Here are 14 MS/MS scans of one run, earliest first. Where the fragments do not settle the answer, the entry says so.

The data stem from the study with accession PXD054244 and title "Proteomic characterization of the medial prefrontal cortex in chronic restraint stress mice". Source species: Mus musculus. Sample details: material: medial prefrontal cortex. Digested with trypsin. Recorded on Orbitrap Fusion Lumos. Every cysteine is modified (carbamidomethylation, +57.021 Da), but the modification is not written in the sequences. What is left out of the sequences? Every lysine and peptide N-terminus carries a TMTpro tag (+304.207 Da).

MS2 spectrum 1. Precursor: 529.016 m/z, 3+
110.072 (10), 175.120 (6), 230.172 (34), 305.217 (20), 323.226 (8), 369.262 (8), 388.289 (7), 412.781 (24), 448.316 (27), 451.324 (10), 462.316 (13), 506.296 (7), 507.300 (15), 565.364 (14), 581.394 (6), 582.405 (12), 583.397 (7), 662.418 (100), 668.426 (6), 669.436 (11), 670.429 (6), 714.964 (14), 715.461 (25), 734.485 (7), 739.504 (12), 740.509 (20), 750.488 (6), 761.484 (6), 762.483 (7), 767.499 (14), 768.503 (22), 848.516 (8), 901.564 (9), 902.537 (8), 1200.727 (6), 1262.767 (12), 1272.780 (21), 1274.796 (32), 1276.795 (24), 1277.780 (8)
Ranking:
1. KSVPGGK (prob. 0.99)
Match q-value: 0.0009
Taxon: Mus musculus
Precursor neutral mass: 1584.026 Da
Residues whose order the peaks leave open: none
Matched peaks:
mz,ion
305.217,intact tag
369.262,b1++
412.781,b2++
451.324,y1+
462.316,b3++
565.364,y3+
662.418,y4+
761.484,y5+
848.516,y6+

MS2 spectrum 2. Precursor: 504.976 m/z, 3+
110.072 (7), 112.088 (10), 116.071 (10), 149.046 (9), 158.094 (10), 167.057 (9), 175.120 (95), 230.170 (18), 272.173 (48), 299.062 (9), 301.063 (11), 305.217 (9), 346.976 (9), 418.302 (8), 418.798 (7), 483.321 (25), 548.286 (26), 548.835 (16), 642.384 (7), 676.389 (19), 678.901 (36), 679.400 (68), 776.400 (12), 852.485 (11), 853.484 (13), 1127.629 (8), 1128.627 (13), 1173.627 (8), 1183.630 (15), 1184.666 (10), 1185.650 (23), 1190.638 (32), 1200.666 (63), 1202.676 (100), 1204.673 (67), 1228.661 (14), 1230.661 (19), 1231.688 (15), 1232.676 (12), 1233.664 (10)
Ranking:
1. KVEMLER (prob. 0.99)
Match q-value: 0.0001
Taxon: Mus musculus
Precursor neutral mass: 1511.906 Da
Residues whose order the peaks leave open: L5-E6
Matched peaks:
mz,ion
112.088,imm. R-NH3
158.094,y1-NH3+
175.120,y1+
305.217,intact tag
418.798,b2++
483.321,b3++
548.286,y4+
548.835,b4++
776.400,y6+

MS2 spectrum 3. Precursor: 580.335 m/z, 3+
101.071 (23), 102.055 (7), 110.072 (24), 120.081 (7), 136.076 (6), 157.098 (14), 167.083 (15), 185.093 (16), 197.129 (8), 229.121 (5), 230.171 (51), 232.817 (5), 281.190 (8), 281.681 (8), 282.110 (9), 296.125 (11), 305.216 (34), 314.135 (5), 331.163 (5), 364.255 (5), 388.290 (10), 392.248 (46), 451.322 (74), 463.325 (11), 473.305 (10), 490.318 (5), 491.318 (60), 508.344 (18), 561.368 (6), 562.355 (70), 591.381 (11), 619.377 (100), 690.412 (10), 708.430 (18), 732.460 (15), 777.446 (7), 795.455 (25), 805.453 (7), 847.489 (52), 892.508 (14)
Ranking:
1. SVQIDPSEQK (prob. 0.99)
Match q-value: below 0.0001
Taxon: Mus musculus
Precursor neutral mass: 1737.983 Da
Residues whose order the peaks leave open: E8-Q9
Matched peaks:
mz,ion
101.071,imm. Q
102.055,imm. E
157.098,int(PS-CO)
167.083,int(PS-H2O)
185.093,int(PS)
229.121,int(ID)
281.681,y2-NH3++
296.125,int(PSE-H2O)
305.216,intact tag
314.135,int(PSE)
364.255,a1+
392.248,b1+
451.322,y1+
463.325,a2+
473.305,b2-H2O+
491.318,b2+
561.368,y2-H2O+
562.355,y2-NH3+
591.381,a3+
619.377,b3+
690.412,y3-H2O+
708.430,y3+
732.460,b4+
777.446,y4-H2O+
795.455,y4+
847.489,b5+
892.508,y5+

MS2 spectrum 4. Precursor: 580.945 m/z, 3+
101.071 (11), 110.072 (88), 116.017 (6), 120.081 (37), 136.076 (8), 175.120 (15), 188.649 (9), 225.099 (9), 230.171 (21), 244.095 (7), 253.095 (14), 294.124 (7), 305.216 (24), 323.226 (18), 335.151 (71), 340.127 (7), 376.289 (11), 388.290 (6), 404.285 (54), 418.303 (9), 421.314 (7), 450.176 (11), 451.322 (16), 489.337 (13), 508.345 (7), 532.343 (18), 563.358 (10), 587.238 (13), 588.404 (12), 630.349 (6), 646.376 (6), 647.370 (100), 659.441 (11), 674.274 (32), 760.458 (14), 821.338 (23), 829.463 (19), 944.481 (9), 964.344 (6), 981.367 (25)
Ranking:
1. VQDICFSHDCR (prob. 0.99)
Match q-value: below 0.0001
Taxon: Mus musculus
Precursor neutral mass: 1739.813 Da
Residues whose order the peaks leave open: none
Matched peaks:
mz,ion
101.071,imm. Q
110.072,imm. H
120.081,imm. F
175.120,y1+
225.099,int(SH)
244.095,int(QD)
253.095,int(HD)
294.124,y4++
305.216,intact tag
335.151,y2+
340.127,int(SHD)
376.289,a1+
404.285,b1+
450.176,y3+
532.343,b2+
587.238,y4+
630.349,b3-NH3+
647.370,b3+
674.274,y5+
760.458,b4+
821.338,y6+
964.344,y7-NH3+
981.367,y7+

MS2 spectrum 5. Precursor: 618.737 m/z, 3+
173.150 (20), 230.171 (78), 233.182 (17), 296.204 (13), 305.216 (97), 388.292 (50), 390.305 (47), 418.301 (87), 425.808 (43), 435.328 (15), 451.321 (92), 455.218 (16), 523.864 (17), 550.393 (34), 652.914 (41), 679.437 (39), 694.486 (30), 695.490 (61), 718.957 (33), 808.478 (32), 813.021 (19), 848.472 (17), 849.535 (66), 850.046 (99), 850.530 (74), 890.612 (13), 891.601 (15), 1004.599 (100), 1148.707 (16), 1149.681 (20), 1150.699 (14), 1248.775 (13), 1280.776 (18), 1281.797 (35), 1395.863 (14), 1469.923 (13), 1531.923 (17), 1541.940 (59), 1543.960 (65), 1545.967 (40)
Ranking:
1. IKPVEEVK (prob. 0.99)
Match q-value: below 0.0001
Precursor neutral mass: 1853.189 Da
Residues whose order the peaks leave open: P3-V4
Matched peaks:
mz,ion
305.216,intact tag
390.305,a1+
418.301,b1+
425.808,b2++
451.321,y1+
455.218,int(PVEE)
523.864,b4++
550.393,y2+
652.914,b6++
679.437,y3+
718.957,y7++
808.478,y4+
1004.599,y6+

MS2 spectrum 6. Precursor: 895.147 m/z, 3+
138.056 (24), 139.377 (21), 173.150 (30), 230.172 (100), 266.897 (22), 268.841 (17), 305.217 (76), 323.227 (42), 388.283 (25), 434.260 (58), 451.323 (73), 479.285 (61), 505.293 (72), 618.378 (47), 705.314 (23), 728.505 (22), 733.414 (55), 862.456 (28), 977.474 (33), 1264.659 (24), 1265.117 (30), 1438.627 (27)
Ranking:
1. EALDEDEDTDISYKK (prob. 0.99)
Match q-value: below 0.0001
Taxon: Mus musculus
Precursor neutral mass: 2682.419 Da
Residues whose order the peaks leave open: E7-K14
Matched peaks:
mz,ion
305.217,intact tag
434.260,b1+
451.323,y1+
505.293,b2+
618.378,b3+
733.414,b4+
862.456,b5+
977.474,b6+

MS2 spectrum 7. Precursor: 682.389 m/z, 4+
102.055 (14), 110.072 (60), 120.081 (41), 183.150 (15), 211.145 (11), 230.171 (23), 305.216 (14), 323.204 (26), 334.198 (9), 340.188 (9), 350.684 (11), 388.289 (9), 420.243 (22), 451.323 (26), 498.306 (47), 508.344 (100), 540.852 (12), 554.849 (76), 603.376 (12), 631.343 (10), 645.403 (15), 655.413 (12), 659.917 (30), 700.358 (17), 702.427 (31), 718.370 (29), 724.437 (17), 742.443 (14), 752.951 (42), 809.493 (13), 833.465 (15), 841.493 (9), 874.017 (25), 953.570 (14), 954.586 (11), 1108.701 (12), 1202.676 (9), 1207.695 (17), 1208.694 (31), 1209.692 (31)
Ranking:
1. EKEIPIEGLEFMGHGK (prob. 0.90)
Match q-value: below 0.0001
Taxon: Mus musculus
Precursor neutral mass: 2725.527 Da
Residues whose order the peaks leave open: E1-E3
Matched peaks:
mz,ion
102.055,imm. E
110.072,imm. H
120.081,imm. F
183.150,int(IP-CO)
211.145,int(IP)
305.216,intact tag
323.204,y3++
340.188,int(EIP)
451.323,y1+
498.306,b3++
508.344,y2+
554.849,b4++
603.376,b5++
631.343,y9-H2O++
645.403,y3+
659.917,b6++
702.427,y4+
724.437,b7++
752.951,b8++
809.493,b9++
833.465,y5+
874.017,b10++
1108.701,b4+

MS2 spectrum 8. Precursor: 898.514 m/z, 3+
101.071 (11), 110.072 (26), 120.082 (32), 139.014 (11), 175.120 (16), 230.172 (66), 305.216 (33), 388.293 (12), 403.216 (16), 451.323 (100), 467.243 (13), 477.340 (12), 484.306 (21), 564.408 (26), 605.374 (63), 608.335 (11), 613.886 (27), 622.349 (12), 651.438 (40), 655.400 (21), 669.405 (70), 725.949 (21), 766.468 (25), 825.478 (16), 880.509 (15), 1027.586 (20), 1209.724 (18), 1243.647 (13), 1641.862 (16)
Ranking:
1. KETLEQLSEFNDSLK (prob. 0.99)
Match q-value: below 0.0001
Taxon: Mus musculus
Precursor neutral mass: 2692.520 Da
Residues whose order the peaks leave open: K1-T3, L4-E5, S8-E9
Matched peaks:
mz,ion
101.071,imm. Q
120.082,imm. F
305.216,intact tag
451.323,y1+
484.306,b3++
564.408,y2+
605.374,b5++
651.438,y3+
669.405,b6++
725.949,b7++
766.468,y4+
825.478,b9-NH3++
880.509,y5+
1027.586,y6+
1209.724,b5+
1243.647,y8+

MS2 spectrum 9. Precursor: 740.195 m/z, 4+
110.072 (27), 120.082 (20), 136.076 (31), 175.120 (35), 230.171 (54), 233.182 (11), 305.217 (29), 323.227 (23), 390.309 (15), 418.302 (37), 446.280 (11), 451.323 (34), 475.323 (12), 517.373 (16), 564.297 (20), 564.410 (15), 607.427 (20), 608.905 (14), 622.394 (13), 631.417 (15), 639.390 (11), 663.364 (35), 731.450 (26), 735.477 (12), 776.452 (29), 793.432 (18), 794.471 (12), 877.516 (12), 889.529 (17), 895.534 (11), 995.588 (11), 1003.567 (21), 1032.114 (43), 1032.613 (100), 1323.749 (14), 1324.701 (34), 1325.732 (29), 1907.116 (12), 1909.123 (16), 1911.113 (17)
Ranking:
1. GSDVIIMLVGNKTDLADKR (prob. 0.90)
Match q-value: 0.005
Precursor neutral mass: 2956.751 Da
Residues whose order the peaks leave open: G1-D3, M7-D17
Matched peaks:
mz,ion
175.120,y1+
305.217,intact tag
564.297,b3+
607.427,y2+
663.364,b4+
776.452,b5+
889.529,b6+

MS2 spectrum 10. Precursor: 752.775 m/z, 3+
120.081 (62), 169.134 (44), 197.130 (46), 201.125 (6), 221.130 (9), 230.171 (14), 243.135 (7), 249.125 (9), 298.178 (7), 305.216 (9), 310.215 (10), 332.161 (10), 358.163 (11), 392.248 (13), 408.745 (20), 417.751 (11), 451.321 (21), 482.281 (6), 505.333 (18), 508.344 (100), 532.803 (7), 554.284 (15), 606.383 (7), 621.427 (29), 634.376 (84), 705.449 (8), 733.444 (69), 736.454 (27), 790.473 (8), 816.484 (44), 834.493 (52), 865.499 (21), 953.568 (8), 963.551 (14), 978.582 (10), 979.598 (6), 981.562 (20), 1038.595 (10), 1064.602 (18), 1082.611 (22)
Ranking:
1. SLEVTFTPVIEDIGK (prob. 0.99)
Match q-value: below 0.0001
Precursor neutral mass: 2255.303 Da
Residues whose order the peaks leave open: P8-V9
Matched peaks:
mz,ion
120.081,imm. F
169.134,int(PV-CO)
197.130,int(PV)
201.125,int(VT)
221.130,int(TF-CO)
243.135,int(LE)
249.125,int(TF)
298.178,int(TPV)
305.216,intact tag
310.215,int(PVI)
358.163,int(IED)
392.248,b1+
451.321,y1+
505.333,b2+
508.344,y2+
554.284,int(PVIED)
606.383,a3+
621.427,y3+
634.376,b3+
705.449,a4+
733.444,b4+
736.454,y4+
816.484,b5-H2O+
834.493,b5+
865.499,y5+
953.568,a6+
963.551,b6-H2O+
978.582,y6+
981.562,b6+
1064.602,b7-H2O+
1082.611,b7+

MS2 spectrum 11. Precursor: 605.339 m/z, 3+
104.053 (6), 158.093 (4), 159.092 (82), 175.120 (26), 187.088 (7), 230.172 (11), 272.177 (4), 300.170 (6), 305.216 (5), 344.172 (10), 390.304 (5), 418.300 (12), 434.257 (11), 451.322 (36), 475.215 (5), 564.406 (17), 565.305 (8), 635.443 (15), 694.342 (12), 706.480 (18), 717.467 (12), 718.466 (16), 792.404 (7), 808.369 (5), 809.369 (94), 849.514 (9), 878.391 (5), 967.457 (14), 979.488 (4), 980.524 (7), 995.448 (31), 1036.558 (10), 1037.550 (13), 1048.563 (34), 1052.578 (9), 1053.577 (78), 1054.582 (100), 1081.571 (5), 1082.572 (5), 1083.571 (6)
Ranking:
1. EMEDWIAALK (prob. 0.99)
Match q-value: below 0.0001
Taxon: Mus musculus
Precursor neutral mass: 1812.995 Da
Residues whose order the peaks leave open: M2-E3
Matched peaks:
mz,ion
104.053,imm. M
159.092,imm. W
272.177,int(WI-CO)
300.170,int(WI)
305.216,intact tag
434.257,b1+
451.322,y1+
564.406,y2+
635.443,y3+
694.342,b3+
706.480,y4+
809.369,b4+
967.457,a5+
995.448,b5+

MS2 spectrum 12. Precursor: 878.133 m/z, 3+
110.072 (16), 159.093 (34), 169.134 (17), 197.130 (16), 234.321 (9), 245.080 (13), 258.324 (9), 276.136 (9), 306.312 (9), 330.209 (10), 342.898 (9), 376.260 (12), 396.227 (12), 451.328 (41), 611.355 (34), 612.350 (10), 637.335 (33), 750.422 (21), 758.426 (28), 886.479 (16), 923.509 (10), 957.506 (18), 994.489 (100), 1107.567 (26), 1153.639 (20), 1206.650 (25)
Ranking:
1. ATCLEDLVWSPVAQFCK (prob. 0.99)
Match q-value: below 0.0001
Taxon: Mus musculus
Precursor neutral mass: 2631.377 Da
Residues whose order the peaks leave open: T2-C3, E5-D6, W9-S10, P11-V12
Matched peaks:
mz,ion
159.093,imm. W
169.134,int(PV-CO)
197.130,int(PV)
245.080,int(ED)
276.136,int(QF)
376.260,b1+
396.227,int(PVAQ)
451.328,y1+
611.355,y2+
637.335,b3+
750.422,b4+
758.426,y3+
886.479,y4+
957.506,y5+
994.489,b6+
1107.567,b7+
1153.639,y7+
1206.650,b8+

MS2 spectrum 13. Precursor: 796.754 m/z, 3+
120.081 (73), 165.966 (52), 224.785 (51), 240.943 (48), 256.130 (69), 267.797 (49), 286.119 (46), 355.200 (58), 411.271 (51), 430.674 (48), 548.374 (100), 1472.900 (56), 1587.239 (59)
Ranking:
1. SGPYGFHEMQELWAK (prob. 0.60)
2. other (prob. 0.40)
Precursor neutral mass: 2387.240 Da
Matched peaks:
mz,ion
120.081,imm. F
411.271,y4++

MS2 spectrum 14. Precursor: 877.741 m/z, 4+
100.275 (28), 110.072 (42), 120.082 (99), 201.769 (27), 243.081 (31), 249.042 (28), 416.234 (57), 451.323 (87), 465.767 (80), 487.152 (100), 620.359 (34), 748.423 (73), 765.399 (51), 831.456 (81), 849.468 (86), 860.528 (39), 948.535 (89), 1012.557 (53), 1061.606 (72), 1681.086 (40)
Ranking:
1. LSDQTVLFQGAGEAALGIAHLVVMAMEK (prob. 0.90)
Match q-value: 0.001
Taxon: Mus musculus
Precursor neutral mass: 3506.935 Da
Residues whose order the peaks leave open: L1-D3, F8-V22, V23-E27
Matched peaks:
mz,ion
110.072,imm. H
120.082,imm. F
451.323,y1+
620.359,b3+
748.423,b4+
831.456,b5-H2O+
849.468,b5+
948.535,b6+
1012.557,y6+
1061.606,b7+